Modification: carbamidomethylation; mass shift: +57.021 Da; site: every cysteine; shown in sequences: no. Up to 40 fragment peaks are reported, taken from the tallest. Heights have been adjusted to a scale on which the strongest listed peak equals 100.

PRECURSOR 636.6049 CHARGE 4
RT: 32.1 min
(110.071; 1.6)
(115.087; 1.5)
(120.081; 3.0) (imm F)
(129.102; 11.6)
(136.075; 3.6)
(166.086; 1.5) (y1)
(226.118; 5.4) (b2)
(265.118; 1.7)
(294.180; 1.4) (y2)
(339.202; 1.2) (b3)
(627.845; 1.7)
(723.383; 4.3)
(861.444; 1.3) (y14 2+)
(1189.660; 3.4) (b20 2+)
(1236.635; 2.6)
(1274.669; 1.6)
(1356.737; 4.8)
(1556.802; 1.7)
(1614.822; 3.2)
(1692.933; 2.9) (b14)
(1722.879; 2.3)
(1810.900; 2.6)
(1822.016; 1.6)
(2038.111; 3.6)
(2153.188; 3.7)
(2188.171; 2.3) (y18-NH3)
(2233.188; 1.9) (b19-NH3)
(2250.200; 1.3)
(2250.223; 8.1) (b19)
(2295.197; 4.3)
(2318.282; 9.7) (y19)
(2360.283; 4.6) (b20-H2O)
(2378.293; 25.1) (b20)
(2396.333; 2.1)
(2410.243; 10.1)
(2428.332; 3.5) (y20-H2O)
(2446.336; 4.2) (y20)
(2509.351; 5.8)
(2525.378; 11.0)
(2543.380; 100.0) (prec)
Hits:
1. PQIQKVKSQEREQIKSLNDKF (0.90)
Molecular formula: C111H187N33O35
Calculated monoisotopic mass: 2542.3867 Da
Mass error: +1.5 ppm
Measured neutral mass: 2542.390 Da
Order not fixed by the main ion series: Q4-K7, S8-I14, K15-D19

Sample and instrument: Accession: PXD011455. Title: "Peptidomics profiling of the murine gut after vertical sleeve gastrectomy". The sample material stems from Mus musculus. Recorded for this sample: extract: 80% acetonitrile supernatant, HLB solid phase extraction, reduced and alkylated peptides. Digestion enzyme: none used. The spectra were recorded on Q Exactive.